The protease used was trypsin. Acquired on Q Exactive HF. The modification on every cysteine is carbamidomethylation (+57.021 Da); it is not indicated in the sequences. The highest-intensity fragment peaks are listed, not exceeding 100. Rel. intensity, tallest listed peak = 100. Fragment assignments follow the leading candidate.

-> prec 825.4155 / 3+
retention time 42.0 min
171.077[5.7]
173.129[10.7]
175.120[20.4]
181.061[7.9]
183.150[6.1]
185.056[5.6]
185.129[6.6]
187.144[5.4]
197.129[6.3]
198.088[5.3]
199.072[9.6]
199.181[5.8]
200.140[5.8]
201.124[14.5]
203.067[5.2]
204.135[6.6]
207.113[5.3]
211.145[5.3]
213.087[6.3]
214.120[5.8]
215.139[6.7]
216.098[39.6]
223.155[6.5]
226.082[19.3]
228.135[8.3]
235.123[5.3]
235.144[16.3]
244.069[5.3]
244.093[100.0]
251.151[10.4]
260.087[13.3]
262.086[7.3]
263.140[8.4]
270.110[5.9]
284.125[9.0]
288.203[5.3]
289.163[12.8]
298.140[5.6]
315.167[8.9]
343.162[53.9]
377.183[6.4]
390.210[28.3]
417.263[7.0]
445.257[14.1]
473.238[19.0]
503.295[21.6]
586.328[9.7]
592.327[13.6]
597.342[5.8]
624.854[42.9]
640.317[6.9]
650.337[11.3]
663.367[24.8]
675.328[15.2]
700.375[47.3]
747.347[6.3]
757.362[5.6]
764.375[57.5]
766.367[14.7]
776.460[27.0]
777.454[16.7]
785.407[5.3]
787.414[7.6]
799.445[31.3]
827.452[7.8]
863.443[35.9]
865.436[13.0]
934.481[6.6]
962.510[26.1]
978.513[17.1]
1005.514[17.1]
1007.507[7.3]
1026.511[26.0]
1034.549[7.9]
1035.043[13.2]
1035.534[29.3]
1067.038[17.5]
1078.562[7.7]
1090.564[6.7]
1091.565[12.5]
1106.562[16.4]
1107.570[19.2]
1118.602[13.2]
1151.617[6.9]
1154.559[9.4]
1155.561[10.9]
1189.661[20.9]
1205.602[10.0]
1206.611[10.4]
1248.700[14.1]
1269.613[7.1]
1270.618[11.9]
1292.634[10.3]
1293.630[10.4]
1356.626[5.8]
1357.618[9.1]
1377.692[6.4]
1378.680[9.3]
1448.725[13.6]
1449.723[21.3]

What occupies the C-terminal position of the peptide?
Arginine [R].

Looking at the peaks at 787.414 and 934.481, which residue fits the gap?
The residue mass of phenylalanine (F) is 147.068, which matches the gap of 147.067.

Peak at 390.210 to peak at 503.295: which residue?
A residue mass of 113.084, that of leucine or isoleucine (L/I), matches the observed gap of 113.085.

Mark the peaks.
175.120 -> y1 +R, 289.163 -> y2 +N, 390.210 -> y3 +T, 503.295 -> y4 +L, 650.337 -> y5 +M[Oxidation], 764.375 -> y6 +N, 863.443 -> y7 +V, 1026.511 -> y8 +Y, 1154.559 -> y10 +GA, 1356.626 -> y12 +SD, 244.093 -> b2 +NE, 343.162 -> b3 +V, 787.414 -> b7, 934.481 -> b8 +F, 1005.514 -> b9 +A, 1118.602 -> b10 +I, 1377.692 -> b13 +SDG, 1448.725 -> b14 +A, 700.375 -> y6-CH4SO, 747.347 -> y6-NH3, 799.445 -> y7-CH4SO, 962.510 -> y8-CH4SO, 1090.564 -> y10-CH4SO, 1205.602 -> y11-CH4SO, 1292.634 -> y12-CH4SO, 226.082 -> b2-H2O, 216.098 -> a2, 315.167 -> a3, 260.087 -> internal-SDG, 377.183 -> internal-YVN, 445.257 -> internal-PPHI, 592.327 -> internal-PPHIF, 663.367 -> internal-PPHIFA, 1155.561 -> y10 iso1, 1206.611 -> y11-CH4SO iso1, 1293.630 -> y12-CH4SO iso1, 1357.618 -> y12 iso1, 1449.723 -> b14 iso1

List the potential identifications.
{"NEVPPHIFAISDGAYVNM[Oxidation]LTNR": "secure"}

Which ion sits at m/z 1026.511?
For m/z 1026.511, the assignment is y8: the last 8 residues (YVNMLTNR), charge 1+.

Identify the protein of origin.
Myosin heavy chain isoform L (Mhc, A0A1P8BK09, Locusta migratoria), residues 151 to 172.

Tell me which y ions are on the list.
y1, y2, y3, y4, y5, y6, y7, y8, y10 and y12.

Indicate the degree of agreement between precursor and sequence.
The m/z should be 825.4093 in theory, so the error is +7.5 ppm.